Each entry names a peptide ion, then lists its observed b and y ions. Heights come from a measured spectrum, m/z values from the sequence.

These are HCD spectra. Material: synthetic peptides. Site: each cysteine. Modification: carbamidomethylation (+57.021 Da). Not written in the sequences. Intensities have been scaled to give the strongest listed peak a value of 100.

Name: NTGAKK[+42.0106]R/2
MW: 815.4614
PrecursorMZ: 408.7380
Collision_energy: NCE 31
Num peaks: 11
175.119 12 y1
216.098 17 b2
272.682 8 y4++
273.119 4 b3
301.193 34 y5++
345.224 14 y2
351.716 71 y6++
473.319 18 y3
544.357 19 y4
601.378 100 y5
702.426 11 y6

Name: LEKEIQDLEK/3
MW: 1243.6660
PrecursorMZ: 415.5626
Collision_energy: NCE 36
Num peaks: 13
147.113 100 y1
243.134 46 b2
276.155 62 y2
371.229 21 b3
389.239 69 y3
500.271 61 b4
501.777 8 y8++
504.266 84 y4
613.356 8 b5
632.325 38 y5
745.409 43 y6
856.441 21 b7
874.452 46 y7

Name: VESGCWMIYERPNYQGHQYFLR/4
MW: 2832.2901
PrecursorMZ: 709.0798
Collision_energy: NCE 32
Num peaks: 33
175.119 12 y1
229.118 58 b2
288.203 2 y2
316.150 4 b3
432.230 6 y6++
435.271 3 y3
460.741 2 y7++
526.936 1 y12+++
569.950 2 y13+++
598.335 11 y4
606.301 2 y9++
624.304 9 y14+++
661.999 11 y15+++
705.679 11 y16+++
711.849 7 y11++
726.393 13 y5
767.706 9 y17+++
789.900 16 y12++
821.049 3 y18+++
840.056 3 y19+++
854.421 20 y13++
863.452 4 y6
869.067 6 y20+++
920.474 12 y7
935.953 100 y14++
992.495 97 y15++
1048.532 4 y8
1058.015 83 y16++
1151.055 37 y17++
1211.596 1 y9
1231.070 3 y18++
1259.581 3 y19++
1422.691 7 y11

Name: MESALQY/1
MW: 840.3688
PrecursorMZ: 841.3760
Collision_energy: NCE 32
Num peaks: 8
182.081 12 y1
261.090 100 b2
310.140 42 y2
348.122 73 b3
419.159 67 b4
423.224 11 y3
532.244 33 b5
660.302 7 b6

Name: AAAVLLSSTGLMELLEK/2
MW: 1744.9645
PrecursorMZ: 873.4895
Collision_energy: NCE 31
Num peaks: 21
143.081 21 b2
147.113 12 y1
214.119 100 b3
276.155 15 y2
313.187 83 b4
389.239 21 y3
426.271 68 b5
502.324 25 y4
539.355 19 b6
626.387 8 b7
631.366 19 y5
762.407 19 y6
871.488 1 b10
875.491 11 y7
932.512 42 y8
1033.560 29 y9
1120.592 41 y10
1207.624 89 y11
1320.708 54 y12
1433.792 31 y13
1532.860 2 y14

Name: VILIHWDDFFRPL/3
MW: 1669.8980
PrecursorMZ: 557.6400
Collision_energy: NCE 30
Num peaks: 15
213.160 22 b2
229.155 7 y2
326.244 2 b3
385.256 3 y3
532.324 8 y4
548.267 2 y8++
616.796 100 y9++
673.338 16 y10++
679.393 12 y5
729.880 62 y11++
786.422 26 y12++
794.420 9 y6
909.446 21 y7
1095.526 37 y8
1232.585 8 y9

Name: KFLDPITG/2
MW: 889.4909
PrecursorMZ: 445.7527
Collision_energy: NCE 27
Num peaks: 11
177.087 96 y2
276.171 1 b2
301.171 4 b5++
357.713 1 b6++
387.224 3 y4
389.255 6 b3
408.237 10 b7++
504.282 48 b4
601.334 31 b5
714.419 100 b6
815.466 2 b7

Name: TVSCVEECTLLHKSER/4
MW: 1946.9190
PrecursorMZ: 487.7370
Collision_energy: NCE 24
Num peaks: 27
175.119 3 y1
201.123 36 b2
288.155 4 b3
328.526 2 y8+++
328.677 5 y5++
381.869 9 y9+++
385.219 8 y6++
391.194 6 y3
424.884 4 y10+++
441.761 9 y7++
448.186 16 b4
492.285 32 y8++
500.921 3 y12+++
519.289 7 y4
547.254 14 b5
554.264 13 y13+++
572.301 69 y9++
583.275 99 y14+++
616.298 5 y15+++
636.822 100 y10++
656.347 9 y5
676.297 6 b6
701.343 90 y11++
750.877 82 y12++
769.432 5 y6
830.893 3 y13++
882.516 1 y7

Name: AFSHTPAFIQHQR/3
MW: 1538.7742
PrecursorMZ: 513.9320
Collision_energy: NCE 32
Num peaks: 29
175.119 21 y1
219.113 17 b2
220.622 13 y3++
284.651 5 y4++
303.178 23 y2
341.193 13 y5++
356.674 2 b7++
414.727 8 y6++
440.236 72 y3
443.204 7 b4
450.246 5 y7++
498.772 36 y8++
544.251 34 b5
549.296 24 y9++
568.295 100 y4
617.826 6 y10++
619.309 5 b11++
641.304 8 b6
661.342 9 y11++
681.379 44 y5
683.339 2 b12++
712.341 34 b7
828.448 22 y6
859.410 32 b8
899.485 13 y7
972.494 5 b9
996.537 58 y8
1097.585 11 y9
1100.552 2 b10

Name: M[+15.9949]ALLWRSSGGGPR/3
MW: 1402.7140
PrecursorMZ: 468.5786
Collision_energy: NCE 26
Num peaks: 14
175.119 2 y1
219.080 20 b2
332.164 19 b3
386.215 2 y4
387.204 12 y8++
443.236 7 y5
445.248 2 b4
480.244 55 y9++
481.250 5 b8++
530.268 2 y6
536.786 96 y10++
593.328 100 y11++
617.300 5 y7
628.847 39 y12++

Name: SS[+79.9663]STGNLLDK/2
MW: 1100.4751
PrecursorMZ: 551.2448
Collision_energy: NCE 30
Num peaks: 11
147.113 43 y1
255.038 15 b2
262.140 77 y2
342.070 3 b3
375.224 36 y3
380.714 4 y7++
488.308 13 y4
602.351 18 y5
659.372 100 y6
760.420 98 y7
847.452 27 y8

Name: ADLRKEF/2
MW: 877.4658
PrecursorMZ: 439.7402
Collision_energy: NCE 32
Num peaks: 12
166.086 100 y1
187.071 19 b2
346.708 84 y5++
357.201 31 b6++
404.222 32 y6++
423.224 7 y3
456.257 12 b4
579.325 21 y4
584.352 31 b5
692.409 59 y5
713.394 21 b6
807.436 43 y6

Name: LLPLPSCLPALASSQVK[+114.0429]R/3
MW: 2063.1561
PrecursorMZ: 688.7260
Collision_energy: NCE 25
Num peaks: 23
175.119 5 y1
227.175 24 b2
324.228 6 b3
366.212 2 y5++
409.728 3 y6++
417.257 4 y2
437.312 3 b4
445.246 3 y7++
501.788 2 y8++
516.325 4 y3
585.833 3 y10++
642.375 3 y11++
644.384 5 y4
722.390 2 y12++
731.416 7 y5
814.433 100 y14++
818.448 14 y6
870.975 6 y15++
889.485 8 y7
919.501 68 y16++
1002.569 4 y8
1062.602 2 b10
1170.659 7 y10